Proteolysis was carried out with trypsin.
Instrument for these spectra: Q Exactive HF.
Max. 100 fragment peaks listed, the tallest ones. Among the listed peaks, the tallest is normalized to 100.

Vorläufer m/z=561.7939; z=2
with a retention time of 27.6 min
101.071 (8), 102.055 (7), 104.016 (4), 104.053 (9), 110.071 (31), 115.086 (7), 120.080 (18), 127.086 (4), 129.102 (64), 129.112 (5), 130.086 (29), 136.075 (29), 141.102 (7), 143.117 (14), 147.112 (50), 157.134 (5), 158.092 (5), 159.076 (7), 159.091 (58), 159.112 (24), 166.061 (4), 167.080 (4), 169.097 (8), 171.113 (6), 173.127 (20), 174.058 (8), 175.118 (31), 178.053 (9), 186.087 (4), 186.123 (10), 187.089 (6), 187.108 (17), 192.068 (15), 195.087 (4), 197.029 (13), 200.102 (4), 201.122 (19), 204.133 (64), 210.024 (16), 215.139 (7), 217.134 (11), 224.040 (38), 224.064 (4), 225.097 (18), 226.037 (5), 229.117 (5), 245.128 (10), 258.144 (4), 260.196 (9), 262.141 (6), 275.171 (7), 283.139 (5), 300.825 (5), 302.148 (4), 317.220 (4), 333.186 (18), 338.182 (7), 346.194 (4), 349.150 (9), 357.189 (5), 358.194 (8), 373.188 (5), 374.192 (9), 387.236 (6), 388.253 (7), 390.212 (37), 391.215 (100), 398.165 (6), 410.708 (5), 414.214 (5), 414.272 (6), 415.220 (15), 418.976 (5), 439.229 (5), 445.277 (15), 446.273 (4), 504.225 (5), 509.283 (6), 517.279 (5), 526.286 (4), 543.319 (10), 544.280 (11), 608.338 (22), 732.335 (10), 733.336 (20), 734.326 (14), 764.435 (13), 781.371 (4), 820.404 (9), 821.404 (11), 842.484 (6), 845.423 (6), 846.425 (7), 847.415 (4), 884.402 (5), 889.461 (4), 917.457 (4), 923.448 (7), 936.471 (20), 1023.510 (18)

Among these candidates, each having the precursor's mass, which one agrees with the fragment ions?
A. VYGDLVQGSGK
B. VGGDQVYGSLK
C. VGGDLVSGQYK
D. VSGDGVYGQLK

It is D, VSGDGVYGQLK. Tally of matched b and y ions: 3 for A, 3 for B, 2 for C and 9 for D.

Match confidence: very strong
Matched peaks:
imm(Q) 101.071
y(1)-H2O+ 129.102
y(1)-NH3+ 130.086
imm(Y) 136.075
y(1)+ 147.112
a(2)+ 159.112
b(2)-H2O+ 169.097
b(2)+ 187.108
y(2)+ 260.196
int(YGQ) 349.150
y(3)+ 388.253
b(5)-H2O+ 398.165
y(4)+ 445.277
y(5)+ 608.338
y(7)+ 764.435
y(9)+ 936.471
y(10)+ 1023.510